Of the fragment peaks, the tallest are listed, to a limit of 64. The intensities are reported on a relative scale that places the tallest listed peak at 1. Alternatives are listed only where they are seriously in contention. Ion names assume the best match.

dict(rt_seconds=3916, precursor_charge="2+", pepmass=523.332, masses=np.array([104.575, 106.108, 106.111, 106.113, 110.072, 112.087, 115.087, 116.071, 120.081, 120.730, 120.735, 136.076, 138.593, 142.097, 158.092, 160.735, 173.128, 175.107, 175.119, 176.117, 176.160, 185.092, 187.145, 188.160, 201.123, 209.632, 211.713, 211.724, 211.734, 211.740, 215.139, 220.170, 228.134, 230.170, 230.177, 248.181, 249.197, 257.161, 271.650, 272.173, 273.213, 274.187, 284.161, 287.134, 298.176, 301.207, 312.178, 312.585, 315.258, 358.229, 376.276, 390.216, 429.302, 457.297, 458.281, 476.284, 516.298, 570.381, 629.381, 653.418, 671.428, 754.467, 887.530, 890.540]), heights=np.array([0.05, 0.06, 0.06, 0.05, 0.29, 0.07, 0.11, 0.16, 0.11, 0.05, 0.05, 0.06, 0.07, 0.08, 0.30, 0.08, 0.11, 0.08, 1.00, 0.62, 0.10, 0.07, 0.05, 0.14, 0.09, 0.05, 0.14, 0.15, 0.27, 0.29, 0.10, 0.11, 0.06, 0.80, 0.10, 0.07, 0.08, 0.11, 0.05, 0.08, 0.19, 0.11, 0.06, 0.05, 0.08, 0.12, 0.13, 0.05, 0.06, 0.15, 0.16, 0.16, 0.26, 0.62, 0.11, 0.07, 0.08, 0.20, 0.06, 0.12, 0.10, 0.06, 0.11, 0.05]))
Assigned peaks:
175.119 y1
230.170 tag ion
457.297 b3
158.092 y1-NH3
429.302 a3
570.381 b4
273.213 a1
358.229 b2
301.207 b1
653.418 b5-H2O
274.187 y2
257.161 y2-NH3
671.428 b5
112.087 immonium R-NH3
476.284 y4
754.467 b6-H2O
Assignment: (tmt)-AGVLTTVR, probability 0.99
PTMs: a TMT 6/10/11-plex tag on the N-terminus; Formula: C43[13C]4H85N12[15N]O13; Share of listed intensity explained: 45%; Cleavages seen: 7 of 7; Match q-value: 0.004; Species: Drosophila melanogaster; Order not fixed by the main ion series: none

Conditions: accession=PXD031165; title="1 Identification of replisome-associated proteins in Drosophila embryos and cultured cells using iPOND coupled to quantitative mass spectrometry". Sampled organism(s): Drosophila melanogaster. Recorded for this sample: material: whole embryos; time: 3-5 h after egg laying (post-MZT); extract: iPOND streptavidin pull-down of EdU-labelled nascent chromatin; multiplexed conditions: EdU pulse and thymidine chase replicates. The peptides result from digestion with trypsin. Fragmentation: HCD.